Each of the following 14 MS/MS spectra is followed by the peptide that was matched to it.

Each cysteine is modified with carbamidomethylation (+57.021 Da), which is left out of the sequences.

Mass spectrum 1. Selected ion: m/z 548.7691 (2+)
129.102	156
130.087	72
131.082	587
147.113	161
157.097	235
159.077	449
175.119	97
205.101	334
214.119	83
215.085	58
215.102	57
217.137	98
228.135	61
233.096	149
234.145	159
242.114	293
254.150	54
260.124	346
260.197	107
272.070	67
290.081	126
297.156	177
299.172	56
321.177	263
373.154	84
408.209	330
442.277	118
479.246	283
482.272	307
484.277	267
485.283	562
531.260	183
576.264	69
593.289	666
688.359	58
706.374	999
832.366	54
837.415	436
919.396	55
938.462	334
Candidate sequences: {"SATMLNASSSK": "99%"}
Protein's organism: Homo sapiens
Peak identities:
mz,ion
129.102,y1-H2O
130.087,y1-NH3
131.082,a2
147.113,y1
159.077,b2
205.101,internal TM-CO
215.085,internal TM-H2O
228.135,internal LN
233.096,internal TM
234.145,y2
242.114,b3-H2O
260.124,b3
299.172,internal LNA
321.177,y3
373.154,b4-H2O
408.209,y4
479.246,y5
576.264,y6-NH3
593.289,y6
688.359,y7-H2O
706.374,y7
837.415,y8
938.462,y9

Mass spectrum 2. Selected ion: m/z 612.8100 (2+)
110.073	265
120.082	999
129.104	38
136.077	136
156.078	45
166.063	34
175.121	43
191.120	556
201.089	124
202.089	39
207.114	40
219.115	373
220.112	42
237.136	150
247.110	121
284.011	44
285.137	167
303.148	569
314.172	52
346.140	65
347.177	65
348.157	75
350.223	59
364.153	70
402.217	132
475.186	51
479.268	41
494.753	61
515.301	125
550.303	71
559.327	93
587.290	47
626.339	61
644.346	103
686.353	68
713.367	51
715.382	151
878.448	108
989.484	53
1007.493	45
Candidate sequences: {"FAQYAEIVHF": "99%"}
Protein's organism: Homo sapiens
Peak identities:
mz,ion
110.073,H immonium
120.082,F immonium
136.077,Y immonium
191.120,a2
201.089,internal AE
219.115,b2
237.136,internal VH
285.137,y2-H2O
303.148,y2
314.172,internal AEI
346.140,internal YAE-H2O
347.177,b3
350.223,internal IVH
364.153,internal YAE
402.217,y3
479.268,internal EIVH
494.753,y8-H2O++
515.301,y4
626.339,y5-H2O
644.346,y5
715.382,y6
878.448,y7
989.484,y8-NH3

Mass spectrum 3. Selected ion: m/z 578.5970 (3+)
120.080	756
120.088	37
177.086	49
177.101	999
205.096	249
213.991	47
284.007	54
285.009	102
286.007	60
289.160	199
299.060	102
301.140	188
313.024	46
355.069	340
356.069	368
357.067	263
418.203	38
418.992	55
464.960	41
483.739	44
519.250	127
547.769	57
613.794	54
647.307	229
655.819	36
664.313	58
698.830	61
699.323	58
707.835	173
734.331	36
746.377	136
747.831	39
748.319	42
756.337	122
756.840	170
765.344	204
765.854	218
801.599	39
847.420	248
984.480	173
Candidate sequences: {"GFDSTNQHTVQTENR": "99%"}
Protein's organism: Homo sapiens
Peak identities:
mz,ion
120.080,F immonium
177.101,a2
205.096,b2
289.160,y2
418.203,y3
483.739,y8-H2O++
519.250,y4
547.769,y9-H2O++
613.794,y10++
647.307,y5
664.313,y11++
698.830,y12-H2O++
699.323,y12-NH3++
707.835,y12++
746.377,y6
756.337,y13-H2O++
756.840,y13-NH3++
765.344,y13++
847.420,y7
984.480,y8

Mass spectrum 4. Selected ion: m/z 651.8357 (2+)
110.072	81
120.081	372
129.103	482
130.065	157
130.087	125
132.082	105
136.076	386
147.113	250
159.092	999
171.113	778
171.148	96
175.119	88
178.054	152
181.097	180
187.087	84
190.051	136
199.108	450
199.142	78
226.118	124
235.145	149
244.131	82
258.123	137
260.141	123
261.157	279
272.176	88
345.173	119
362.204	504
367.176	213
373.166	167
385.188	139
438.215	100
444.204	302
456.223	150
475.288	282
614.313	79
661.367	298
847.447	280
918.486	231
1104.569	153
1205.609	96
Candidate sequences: {"PTWAWWITNK": "99%"}
Protein's organism: Homo sapiens
Peak identities:
mz,ion
129.103,y1-H2O
130.087,y1-NH3
147.113,y1
159.092,W immonium
171.113,a2
181.097,b2-H2O
199.108,b2
244.131,y2-NH3
258.123,internal WA
261.157,y2
345.173,internal WW-CO
362.204,y3
367.176,b3-H2O
373.166,internal WW
385.188,b3
438.215,b4-H2O
444.204,internal WAW
456.223,b4
475.288,y4
661.367,y5
847.447,y6
918.486,y7
1104.569,y8
1205.609,y9

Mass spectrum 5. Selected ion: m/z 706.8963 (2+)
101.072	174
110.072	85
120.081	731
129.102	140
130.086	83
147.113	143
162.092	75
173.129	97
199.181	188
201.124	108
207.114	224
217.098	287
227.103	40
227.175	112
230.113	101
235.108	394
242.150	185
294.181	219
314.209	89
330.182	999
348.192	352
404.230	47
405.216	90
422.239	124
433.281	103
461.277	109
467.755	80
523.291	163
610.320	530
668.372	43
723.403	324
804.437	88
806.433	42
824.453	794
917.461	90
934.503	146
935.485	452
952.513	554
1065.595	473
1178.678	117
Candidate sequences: {"FSLLQTLSTQFK": "99%"}
Protein's organism: Homo sapiens
Peak identities:
mz,ion
101.072,Q immonium
120.081,F immonium
129.102,y1-H2O
130.086,y1-NH3
147.113,y1
173.129,internal SL-CO
199.181,internal LL-CO
201.124,internal SL
207.114,a2
217.098,b2-H2O
227.175,internal LL
230.113,internal QT
235.108,b2
242.150,internal LQ
294.181,y2
314.209,internal SLL
330.182,b3-H2O
348.192,b3
404.230,y3-H2O
405.216,y3-NH3
422.239,y3
433.281,a4
461.277,b4
467.755,y8-H2O++
523.291,y4
610.320,y5
723.403,y6
824.453,y7
934.503,y8-H2O
935.485,y8-NH3
952.513,y8
1065.595,y9
1178.678,y10

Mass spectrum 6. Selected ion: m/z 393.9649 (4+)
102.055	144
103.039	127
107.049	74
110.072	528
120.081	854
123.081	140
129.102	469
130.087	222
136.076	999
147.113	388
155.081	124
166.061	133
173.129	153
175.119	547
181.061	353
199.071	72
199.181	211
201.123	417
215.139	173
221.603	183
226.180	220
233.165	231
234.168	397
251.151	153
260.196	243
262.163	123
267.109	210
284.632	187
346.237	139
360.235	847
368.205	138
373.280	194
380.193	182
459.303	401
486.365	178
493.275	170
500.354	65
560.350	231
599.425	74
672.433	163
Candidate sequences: {"EDLIHEIYTVGKR": "90%"}
Protein's organism: Homo sapiens
Peak identities:
mz,ion
102.055,a1
110.072,H immonium
136.076,Y immonium
175.119,y1
360.235,y3
368.205,y9+++
380.193,internal IHE
459.303,y4
493.275,internal LIHE
560.350,y5

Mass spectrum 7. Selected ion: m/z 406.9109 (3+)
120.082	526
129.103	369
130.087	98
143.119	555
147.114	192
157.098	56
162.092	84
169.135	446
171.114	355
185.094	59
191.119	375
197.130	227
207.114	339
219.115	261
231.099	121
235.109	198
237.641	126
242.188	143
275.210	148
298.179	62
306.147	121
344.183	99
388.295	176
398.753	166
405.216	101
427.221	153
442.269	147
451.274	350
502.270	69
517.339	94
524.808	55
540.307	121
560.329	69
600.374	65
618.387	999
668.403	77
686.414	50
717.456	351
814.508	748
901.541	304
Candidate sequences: {"VAFSPVTELKK": "99%"}
Protein's organism: Homo sapiens
Peak identities:
mz,ion
120.082,F immonium
129.103,y1-H2O
130.087,y1-NH3
143.119,a2
147.114,y1
157.098,internal SP-CO
169.135,internal PV-CO
171.114,b2
185.094,internal SP
191.119,internal AF-CO
197.130,internal PV
207.114,internal FS-CO
219.115,internal AF
231.099,internal TE
235.109,internal FS
242.188,internal LK
275.210,y2
298.179,internal PVT
306.147,internal AFS
344.183,internal TEL
388.295,y3
398.753,y7-H2O++
405.216,b4
427.221,internal PVTE
442.269,y8-H2O++
451.274,y8++
502.270,b5
517.339,y4
524.808,y9++
540.307,internal PVTEL
560.329,y10++
600.374,y5-H2O
618.387,y5
668.403,internal PVTELK
717.456,y6
814.508,y7
901.541,y8

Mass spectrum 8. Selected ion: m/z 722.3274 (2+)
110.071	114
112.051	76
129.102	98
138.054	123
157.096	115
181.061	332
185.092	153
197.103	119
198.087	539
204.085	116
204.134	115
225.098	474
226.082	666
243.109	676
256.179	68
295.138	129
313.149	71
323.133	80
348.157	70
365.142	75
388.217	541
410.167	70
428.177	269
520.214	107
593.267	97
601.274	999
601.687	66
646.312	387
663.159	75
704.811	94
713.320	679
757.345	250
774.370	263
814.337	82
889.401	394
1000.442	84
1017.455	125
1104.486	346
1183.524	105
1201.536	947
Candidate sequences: {"QNPSQDQGNSPSGK": "99%"}
Peak identities:
mz,ion
129.102,y1-H2O
157.096,internal PS-CO
185.092,internal PS
204.134,y2
225.098,b2-H2O
226.082,b2-NH3
243.109,b2
295.138,internal PSQ-H2O
313.149,internal PSQ
323.133,b3-NH3
388.217,y4
410.167,b4-NH3
428.177,internal PSQD
601.274,y12++
646.312,y7
713.320,precursor-H2O++
757.345,y8-NH3
774.370,y8
889.401,y9
1017.455,y10
1104.486,y11
1183.524,y12-H2O
1201.536,y12

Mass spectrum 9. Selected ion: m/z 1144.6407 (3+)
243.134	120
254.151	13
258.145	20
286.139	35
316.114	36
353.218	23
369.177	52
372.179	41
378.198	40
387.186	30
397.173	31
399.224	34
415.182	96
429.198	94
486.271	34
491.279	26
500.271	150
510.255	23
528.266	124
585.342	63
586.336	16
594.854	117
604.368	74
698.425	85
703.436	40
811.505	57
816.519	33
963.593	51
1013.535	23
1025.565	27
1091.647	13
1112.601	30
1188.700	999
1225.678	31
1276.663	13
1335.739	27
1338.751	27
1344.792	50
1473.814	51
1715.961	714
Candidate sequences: {"(+42.01)-YVSRNIFKRPLGSRIEEGVPQFLVLISSGK": "90%"}
Protein's organism: Homo sapiens
Peak identities:
mz,ion
243.134,internal IE
254.151,internal GVP
258.145,internal LGS
286.139,internal EGV
316.114,internal EEG
372.179,internal IEE
378.198,y4
415.182,internal EEGV
429.198,internal IEEG
486.271,internal SRIE
491.279,y5
585.342,internal PQFLV
586.336,y11-NH3++
594.854,y11++
604.368,y6
698.425,internal PQFLVL
703.436,y7
816.519,y8
963.593,y9
1091.647,y10
1188.700,y11
1344.792,y13
1715.961,y16

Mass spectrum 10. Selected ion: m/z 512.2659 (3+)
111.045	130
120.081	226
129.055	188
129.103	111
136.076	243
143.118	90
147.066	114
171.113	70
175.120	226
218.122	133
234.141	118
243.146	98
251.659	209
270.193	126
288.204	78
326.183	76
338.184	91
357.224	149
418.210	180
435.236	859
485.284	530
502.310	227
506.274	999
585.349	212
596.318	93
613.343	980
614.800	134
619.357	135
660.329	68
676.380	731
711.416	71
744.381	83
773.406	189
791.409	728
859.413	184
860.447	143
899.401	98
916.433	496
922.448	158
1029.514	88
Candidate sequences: {"RISQQMDGLAPYR": "99%"}
Protein's organism: Homo sapiens
Peak identities:
mz,ion
136.076,Y immonium
143.118,internal GL-CO
171.113,internal GL
175.120,y1
218.122,y3++
234.141,b4-H2O++
243.146,b4++
270.193,b2
338.184,y2
357.224,b3
418.210,y3-NH3
435.236,y3
485.284,b4
506.274,y4
585.349,a5
596.318,b5-NH3
613.343,b5
619.357,y5
676.380,y6
744.381,b6
791.409,y7
859.413,b7
899.401,b8-NH3
916.433,b8
922.448,y8
1029.514,b9

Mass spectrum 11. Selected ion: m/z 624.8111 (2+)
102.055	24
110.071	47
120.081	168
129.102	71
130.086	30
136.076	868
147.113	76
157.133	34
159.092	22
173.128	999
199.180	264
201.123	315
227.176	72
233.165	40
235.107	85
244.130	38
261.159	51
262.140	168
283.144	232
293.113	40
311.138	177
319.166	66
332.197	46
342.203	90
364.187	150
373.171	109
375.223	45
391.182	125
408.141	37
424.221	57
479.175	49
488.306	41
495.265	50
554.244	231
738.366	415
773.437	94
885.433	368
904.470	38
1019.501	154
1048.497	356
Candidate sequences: {"SLYFLAYEDK": "99%"}
Protein's organism: Homo sapiens
Peak identities:
mz,ion
102.055,E immonium
120.081,F immonium
129.102,y1-H2O
130.086,y1-NH3
136.076,Y immonium
147.113,y1
173.128,a2
201.123,b2
233.165,internal FL-CO
235.107,internal AY
244.130,y2-H2O
261.159,internal FL
262.140,y2
283.144,internal YF-CO
293.113,internal YE
311.138,internal YF
332.197,internal FLA
364.187,b3
373.171,y3-H2O
391.182,y3
408.141,internal YED
424.221,internal LYF
479.175,internal AYED
554.244,y4
738.366,y6
885.433,y7
1048.497,y8

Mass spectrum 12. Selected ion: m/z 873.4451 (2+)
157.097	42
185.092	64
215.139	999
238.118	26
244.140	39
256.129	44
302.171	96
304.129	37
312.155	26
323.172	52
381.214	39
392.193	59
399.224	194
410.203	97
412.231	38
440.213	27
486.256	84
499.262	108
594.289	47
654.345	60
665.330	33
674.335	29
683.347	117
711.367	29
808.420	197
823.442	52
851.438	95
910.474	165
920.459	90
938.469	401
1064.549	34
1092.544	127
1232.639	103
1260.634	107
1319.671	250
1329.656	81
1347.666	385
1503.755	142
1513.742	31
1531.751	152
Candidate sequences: {"RSPASPSPASPGPASPSPV": "99%"}
Protein's organism: Homo sapiens
Peak identities:
mz,ion
157.097,internal SP-CO
185.092,internal SP
215.139,y2
238.118,internal SPA-H2O
244.140,b2
256.129,internal SPA
302.171,y3
323.172,internal PGPA
381.214,y4-H2O
399.224,y4
410.203,internal PASPG
412.231,b4
440.213,internal PASPS
486.256,y5
499.262,b5
654.345,y7
665.330,b7-H2O
674.335,b15++
683.347,b7
711.367,y8
808.420,y9
823.442,a9
851.438,b9
910.474,a10
920.459,b10-H2O
938.469,b10
1064.549,a12
1092.544,b12
1232.639,a14
1260.634,b14
1319.671,a15
1329.656,b15-H2O
1347.666,b15
1503.755,a17
1513.742,b17-H2O
1531.751,b17

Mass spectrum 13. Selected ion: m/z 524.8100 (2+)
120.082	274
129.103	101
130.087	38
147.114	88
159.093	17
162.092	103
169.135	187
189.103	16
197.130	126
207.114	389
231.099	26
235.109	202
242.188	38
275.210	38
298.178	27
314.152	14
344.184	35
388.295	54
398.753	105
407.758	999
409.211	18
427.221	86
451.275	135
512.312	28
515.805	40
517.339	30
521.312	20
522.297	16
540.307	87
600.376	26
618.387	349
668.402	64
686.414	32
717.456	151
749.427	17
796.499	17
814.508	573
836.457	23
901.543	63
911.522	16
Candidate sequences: {"FSPVTELKK": "99%"}
Protein's organism: Homo sapiens
Peak identities:
mz,ion
120.082,F immonium
129.103,y1-H2O
130.087,y1-NH3
147.114,y1
169.135,internal PV-CO
197.130,internal PV
207.114,a2
231.099,internal TE
235.109,b2
242.188,internal LK
275.210,y2
298.178,internal PVT
314.152,b3-H2O
344.184,internal TEL
388.295,y3
398.753,y7-H2O++
407.758,y7++
427.221,internal PVTE
451.275,y8++
515.805,precursor-H2O++
517.339,y4
540.307,internal PVTEL
600.376,y5-H2O
618.387,y5
668.402,internal PVTELK
717.456,y6
796.499,y7-H2O
814.508,y7
901.543,y8

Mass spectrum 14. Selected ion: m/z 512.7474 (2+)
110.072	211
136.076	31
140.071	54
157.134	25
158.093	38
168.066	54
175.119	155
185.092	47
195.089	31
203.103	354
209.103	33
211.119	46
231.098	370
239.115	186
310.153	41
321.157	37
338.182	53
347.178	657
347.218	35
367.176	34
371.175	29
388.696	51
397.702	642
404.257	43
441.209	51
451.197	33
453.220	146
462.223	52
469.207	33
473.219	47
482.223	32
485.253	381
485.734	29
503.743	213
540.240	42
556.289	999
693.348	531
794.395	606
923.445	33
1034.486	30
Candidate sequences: {"TETHAFYR": "99%"}
Protein's organism: Homo sapiens
Peak identities:
mz,ion
110.072,H immonium
136.076,Y immonium
158.093,y1-NH3
175.119,y1
203.103,a2
209.103,internal HA
211.119,internal TH-CO
231.098,b2
239.115,internal TH
310.153,internal THA
321.157,y2-NH3
338.182,y2
347.178,y5++
388.696,y6-H2O++
397.702,y6++
441.209,a4
451.197,b4-H2O
453.220,y7-H2O++
462.223,y7++
469.207,b4
485.253,y3
503.743,precursor-H2O++
540.240,b5
556.289,y4
693.348,y5
794.395,y6
923.445,y7

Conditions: The analysed material came from Homo sapiens. Ion dissociation was performed by HCD.